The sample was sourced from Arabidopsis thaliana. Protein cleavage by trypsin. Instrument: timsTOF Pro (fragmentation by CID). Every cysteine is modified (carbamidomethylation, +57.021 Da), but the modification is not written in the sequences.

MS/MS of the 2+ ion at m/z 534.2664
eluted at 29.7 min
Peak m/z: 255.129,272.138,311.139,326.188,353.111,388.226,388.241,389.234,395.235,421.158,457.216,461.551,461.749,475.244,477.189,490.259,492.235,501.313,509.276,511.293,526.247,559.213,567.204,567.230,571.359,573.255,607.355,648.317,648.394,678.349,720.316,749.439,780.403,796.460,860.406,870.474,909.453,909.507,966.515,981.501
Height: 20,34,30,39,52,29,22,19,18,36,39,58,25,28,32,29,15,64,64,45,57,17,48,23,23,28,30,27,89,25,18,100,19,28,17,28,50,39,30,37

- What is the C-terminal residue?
  That is arginine (R).

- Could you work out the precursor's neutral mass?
  Mass (neutral) 1066.518 Da, computed as (m/z − 1.00728) × 2.

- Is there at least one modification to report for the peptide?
  No, nothing to report.

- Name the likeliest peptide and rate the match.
  TGCTFLVGGR
Confidence: near certain, 99%

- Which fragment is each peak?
  272.138 is y_3-NH3 | 388.226 is y_4 | 501.313 is y_5 | 567.230 is b_5 | 648.394 is y_6 | 749.439 is y_7 | 909.453 is y_8

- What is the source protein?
  Cytidyltransferase-like domain-containing protein (At2g01220, A0A178VYM8), residues 331 to 340 (shared; other genes: 4).

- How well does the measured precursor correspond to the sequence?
  Error -4.4 ppm vs. calculated m/z 534.2688.